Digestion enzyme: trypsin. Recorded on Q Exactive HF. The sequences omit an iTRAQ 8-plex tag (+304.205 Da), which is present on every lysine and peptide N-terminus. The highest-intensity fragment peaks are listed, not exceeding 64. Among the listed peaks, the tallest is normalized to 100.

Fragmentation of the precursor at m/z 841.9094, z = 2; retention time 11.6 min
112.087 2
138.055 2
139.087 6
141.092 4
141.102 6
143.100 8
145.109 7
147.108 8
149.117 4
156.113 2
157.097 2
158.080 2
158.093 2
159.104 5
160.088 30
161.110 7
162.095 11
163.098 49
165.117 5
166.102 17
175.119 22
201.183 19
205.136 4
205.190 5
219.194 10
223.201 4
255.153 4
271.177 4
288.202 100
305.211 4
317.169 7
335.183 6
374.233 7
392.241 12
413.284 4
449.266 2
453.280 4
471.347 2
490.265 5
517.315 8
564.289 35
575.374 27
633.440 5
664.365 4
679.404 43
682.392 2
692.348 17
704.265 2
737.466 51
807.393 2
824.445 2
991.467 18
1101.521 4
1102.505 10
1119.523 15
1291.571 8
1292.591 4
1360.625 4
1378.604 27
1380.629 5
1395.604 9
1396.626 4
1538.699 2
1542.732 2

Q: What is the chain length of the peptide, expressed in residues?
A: 13 residues in total.

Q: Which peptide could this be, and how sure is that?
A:
#1 SGDQPSSTESDLR | 99%

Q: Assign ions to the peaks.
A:
- y1, 175.12
- y2, 288.20
- y4, 490.27
- y7, 807.39
- y9, 991.47
- y10, 1119.52
- y12, 1291.57
- b1, 392.24
- b2, 449.27
- b3, 564.29
- b4, 692.35
- b11, 1395.60
- y1-NH3, 158.09
- y2-NH3, 271.18
- y10-H2O, 1101.52
- y10-NH3, 1102.51
- b11-NH3, 1378.60
- imm(R-NH3), 112.09
- intact tag, 305.21

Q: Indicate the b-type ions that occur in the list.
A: b1, b2, b3, b4 and b11.

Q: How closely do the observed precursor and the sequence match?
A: By calculation the m/z is 841.9104, which means an error of -1.1 ppm.